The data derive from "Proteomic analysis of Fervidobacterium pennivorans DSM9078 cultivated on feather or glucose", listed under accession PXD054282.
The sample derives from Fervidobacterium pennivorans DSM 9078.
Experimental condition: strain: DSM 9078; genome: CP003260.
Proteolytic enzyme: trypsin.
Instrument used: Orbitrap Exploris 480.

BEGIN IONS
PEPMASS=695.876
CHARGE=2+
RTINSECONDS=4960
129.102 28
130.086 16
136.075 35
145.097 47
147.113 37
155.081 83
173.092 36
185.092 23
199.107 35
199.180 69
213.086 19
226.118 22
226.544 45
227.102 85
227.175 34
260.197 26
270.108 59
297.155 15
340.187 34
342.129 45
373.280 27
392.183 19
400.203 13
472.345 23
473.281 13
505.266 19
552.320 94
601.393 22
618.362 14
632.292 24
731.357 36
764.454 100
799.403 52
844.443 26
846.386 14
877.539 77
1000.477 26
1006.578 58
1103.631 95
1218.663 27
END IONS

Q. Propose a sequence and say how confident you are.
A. ATDPEIYEVLLK - secure, 99%

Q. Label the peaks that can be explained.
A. {"y1-H2O": 129.10, "y1-NH3": 130.09, "imm Y": 136.08, "a2": 145.10, "y1": 147.11, "b2-H2O": 155.08, "b2": 173.09, "int(DP-CO)": 185.09, "int(PE-CO)": 199.11, "int(LL-CO)": 199.18, "int(DP)": 213.09, "int(PE)": 227.10, "int(LL)": 227.18, "y2": 260.20, "b3-H2O": 270.11, "int(PEI)": 340.19, "int(DPE)": 342.13, "y3": 373.28, "int(YEV)": 392.18, "y4": 472.35, "int(IYEV)": 505.27, "y9++": 552.32, "y5": 601.39, "int(PEIYE)": 632.29, "int(PEIYEV)": 731.36, "y6": 764.45, "y7": 877.54, "y8": 1006.58, "y9": 1103.63, "y10": 1218.66}

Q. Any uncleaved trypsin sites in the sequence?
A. No missed cleavages.

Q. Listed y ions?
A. y1, y2, y3, y4, y5, y6, y7, y8, y9 and y10.

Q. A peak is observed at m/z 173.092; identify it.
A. The m/z 173.092 peak is b2, meaning the first 2 residues (AT), charge 1+.